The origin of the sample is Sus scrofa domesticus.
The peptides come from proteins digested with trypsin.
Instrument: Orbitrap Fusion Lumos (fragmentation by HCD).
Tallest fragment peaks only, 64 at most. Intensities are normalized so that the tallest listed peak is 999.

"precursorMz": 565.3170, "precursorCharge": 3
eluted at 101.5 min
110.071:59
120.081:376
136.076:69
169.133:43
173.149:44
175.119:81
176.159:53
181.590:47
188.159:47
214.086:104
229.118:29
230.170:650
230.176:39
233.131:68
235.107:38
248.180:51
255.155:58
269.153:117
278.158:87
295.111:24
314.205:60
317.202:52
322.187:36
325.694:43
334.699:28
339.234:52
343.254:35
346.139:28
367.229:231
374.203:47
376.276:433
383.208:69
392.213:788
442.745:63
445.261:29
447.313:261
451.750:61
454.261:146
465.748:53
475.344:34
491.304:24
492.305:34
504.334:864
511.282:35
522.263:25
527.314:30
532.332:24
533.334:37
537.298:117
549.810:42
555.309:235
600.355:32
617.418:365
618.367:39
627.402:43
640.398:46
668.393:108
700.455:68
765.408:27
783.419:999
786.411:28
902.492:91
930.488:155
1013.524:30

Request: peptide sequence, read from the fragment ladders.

Neutral mass 1692.929 Da (precursor m/z 565.3170, 3+).

y-ion ladder, read starting at the C-terminus, from H2O plus a proton (19.018):
y1 376.276: +357.258 = K(+229.16)
y2 447.313: +71.037 = A
y3 504.334: +57.021 = G
y4 617.418: +113.084 = L/I
MH+ exceeds the last y ion by 1076.52, corresponding to residues not identified by this step

The b series goes from the N-terminus, and its starting value is a proton (1.007):
b1 367.229: +366.222 = H with the terminal +229.16
b2 454.261: +87.032 = S
b3 555.309: +101.048 = T
b4 668.393: +113.084 = L/I
b5 783.419: +115.026 = D
b6 930.488: +147.069 = F

Across the two ladders, b 930.488 to the complement of y 617.418: 147.04 = M(+15.99)

Sequence matched: [TMT6plex]-HSTLDFM[Oxidation]LGAK[TMT6plex] (theoretical mass 1692.927 Da). Note that the steps do not separate L from I.

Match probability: 99%
Annotated peaks: 110.071 immonium H, 120.081 immonium F, 229.118 internal LD, 230.170 tag ion, 269.153 b3-H2O^2, 278.158 b3^2, 295.111 internal FM[Oxidation], 325.694 b4-H2O^2, 334.699 b4^2, 339.234 a1, 367.229 b1, 376.276 y1, 383.208 b5-H2O^2, 392.213 b5^2, 447.313 y2, 454.261 b2, 465.748 b6^2, 504.334 y3, 527.314 a3, 537.298 b3-H2O, 555.309 b3, 617.418 y4, 640.398 a4, 668.393 b4, 700.455 y5-CH4SO, 765.408 b5-H2O, 783.419 b5, 902.492 a6, 930.488 b6, 1013.524 b7-CH4SO